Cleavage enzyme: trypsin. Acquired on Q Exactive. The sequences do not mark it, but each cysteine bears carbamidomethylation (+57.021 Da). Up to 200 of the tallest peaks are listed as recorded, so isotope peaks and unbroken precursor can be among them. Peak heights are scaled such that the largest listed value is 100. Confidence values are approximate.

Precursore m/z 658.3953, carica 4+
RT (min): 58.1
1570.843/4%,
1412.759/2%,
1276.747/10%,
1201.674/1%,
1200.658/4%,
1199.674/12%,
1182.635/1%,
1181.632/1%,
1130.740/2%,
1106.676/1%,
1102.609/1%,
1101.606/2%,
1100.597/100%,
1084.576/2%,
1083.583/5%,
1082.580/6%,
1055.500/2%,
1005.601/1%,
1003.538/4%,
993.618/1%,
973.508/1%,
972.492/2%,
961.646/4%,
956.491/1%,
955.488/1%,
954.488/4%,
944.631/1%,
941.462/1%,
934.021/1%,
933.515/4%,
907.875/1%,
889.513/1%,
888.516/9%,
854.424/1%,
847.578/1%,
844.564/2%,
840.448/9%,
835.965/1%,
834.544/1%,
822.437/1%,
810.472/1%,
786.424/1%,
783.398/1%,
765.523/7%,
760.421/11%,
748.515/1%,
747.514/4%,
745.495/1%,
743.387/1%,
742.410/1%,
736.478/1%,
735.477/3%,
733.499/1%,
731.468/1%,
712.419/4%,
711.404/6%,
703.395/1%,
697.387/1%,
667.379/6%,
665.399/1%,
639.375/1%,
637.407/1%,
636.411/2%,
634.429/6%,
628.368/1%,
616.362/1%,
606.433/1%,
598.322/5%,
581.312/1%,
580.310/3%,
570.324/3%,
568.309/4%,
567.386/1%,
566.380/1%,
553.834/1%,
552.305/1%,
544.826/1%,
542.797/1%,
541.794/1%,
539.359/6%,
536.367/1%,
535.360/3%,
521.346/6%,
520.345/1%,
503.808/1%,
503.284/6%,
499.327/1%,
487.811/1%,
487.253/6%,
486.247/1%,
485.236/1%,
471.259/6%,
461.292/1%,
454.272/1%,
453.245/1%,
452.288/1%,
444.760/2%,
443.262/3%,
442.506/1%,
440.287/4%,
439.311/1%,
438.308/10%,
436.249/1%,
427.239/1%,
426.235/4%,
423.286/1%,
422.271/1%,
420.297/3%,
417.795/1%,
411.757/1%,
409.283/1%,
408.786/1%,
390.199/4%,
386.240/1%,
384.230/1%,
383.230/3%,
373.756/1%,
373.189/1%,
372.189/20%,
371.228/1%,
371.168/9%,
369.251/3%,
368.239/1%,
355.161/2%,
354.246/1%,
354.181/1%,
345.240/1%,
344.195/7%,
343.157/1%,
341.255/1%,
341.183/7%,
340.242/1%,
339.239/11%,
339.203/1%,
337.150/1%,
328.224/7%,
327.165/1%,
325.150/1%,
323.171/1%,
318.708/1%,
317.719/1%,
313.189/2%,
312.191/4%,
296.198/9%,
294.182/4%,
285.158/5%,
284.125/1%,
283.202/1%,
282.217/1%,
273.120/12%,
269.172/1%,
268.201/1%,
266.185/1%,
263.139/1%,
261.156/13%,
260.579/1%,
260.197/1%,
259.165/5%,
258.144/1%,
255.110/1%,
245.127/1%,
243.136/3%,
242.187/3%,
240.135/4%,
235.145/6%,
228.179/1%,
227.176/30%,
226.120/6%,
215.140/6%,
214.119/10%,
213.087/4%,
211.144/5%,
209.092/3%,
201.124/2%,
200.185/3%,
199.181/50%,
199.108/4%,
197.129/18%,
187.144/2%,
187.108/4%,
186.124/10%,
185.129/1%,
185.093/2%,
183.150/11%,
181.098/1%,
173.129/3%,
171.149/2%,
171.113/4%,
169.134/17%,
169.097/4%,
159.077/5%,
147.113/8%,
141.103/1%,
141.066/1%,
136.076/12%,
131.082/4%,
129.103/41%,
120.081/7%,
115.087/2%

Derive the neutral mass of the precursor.
Computed: 2629.552 Da. Method: (m/z − 1.00728) × 4.

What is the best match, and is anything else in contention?
LLTPLKVPVVSANVVPDKGSILENK
Confidence in the match: firm, 99%
Other contenders: none in contention

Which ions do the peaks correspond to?
129.103 -> y1-H2O | 131.082 -> y2 2+ | 141.066 -> internal SA-H2O | 147.113 -> y1 | 159.077 -> internal SA | 169.097 -> internal VS-H2O | 169.134 -> internal VP-CO | 171.113 -> internal TP-CO | 173.129 -> internal SI-CO | 181.098 -> internal TP-H2O | 183.150 -> internal PL-CO | 185.093 -> internal PD-CO | 186.124 -> internal KG | 187.108 -> internal VS | 187.144 -> internal LT-CO | 197.129 -> internal VP | 199.108 -> internal TP | 199.181 -> a2 | 200.185 -> a2 isotope | 201.124 -> internal SI | 211.144 -> internal PL | 213.087 -> internal PD | 214.119 -> internal NV | 215.140 -> internal LT | 227.176 -> b2 | 228.179 -> b2 isotope | 240.135 -> internal VSA-H2O | 242.187 -> internal LK | 243.136 -> internal LE | 255.110 -> internal SAN-H2O | 258.144 -> internal VSA | 261.156 -> y2 | 273.120 -> internal SAN | 285.158 -> internal ANV | 294.182 -> internal LTP-H2O | 296.198 -> internal VPV | 312.191 -> internal LTP | 313.189 -> internal NVV | 328.224 -> b3 | 339.239 -> internal PLK | 340.242 -> internal PLK isotope | 341.183 -> internal PDK | 341.255 -> internal LKV | 371.228 -> internal GSIL | 372.189 -> y3-H2O | 373.189 -> y3-H2O isotope | 383.230 -> internal PVVS | 384.230 -> internal PVVS isotope | 386.240 -> internal KGSI | 390.199 -> y3 | 436.249 -> y8-NH3 2+ | 438.308 -> internal PLKV | 439.311 -> internal PLKV isotope | 440.287 -> internal TPLK | 444.760 -> y8 2+ | 485.236 -> internal PDKGS | 503.284 -> y4 | 520.345 -> b5-H2O | 535.360 -> internal PLKVP | 536.367 -> internal PLKVP isotope | 541.794 -> y10-H2O 2+ | 568.309 -> internal PVVSAN | 598.322 -> internal PDKGSI | 616.362 -> y5 | 634.429 -> internal PLKVPV | 703.395 -> y6 | 742.410 -> y14 2+ | 743.387 -> y7-NH3 | 747.514 -> b7-H2O | 748.515 -> b7-H2O isotope | 760.421 -> y7 | 765.523 -> b7 | 844.564 -> b8-H2O | 888.516 -> y8 | 889.513 -> y8 isotope | 933.515 -> y18 2+ | 934.021 -> y18 2+ isotope | 961.646 -> b9 | 1003.538 -> y9 | 1082.580 -> y10-H2O | 1083.583 -> y10-H2O isotope | 1100.597 -> y10 | 1101.606 -> y10 isotope | 1102.609 -> y10 2nd isotope | 1199.674 -> y11 | 1570.843 -> y15

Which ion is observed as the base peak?
m/z 1100.597: y10, the last 10 residues (PDKGSILENK), charge 1+.

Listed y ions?
y1, y2, y3, y4, y5, y6, y7, y8, y9, y10, y11, y14, y15 and y18.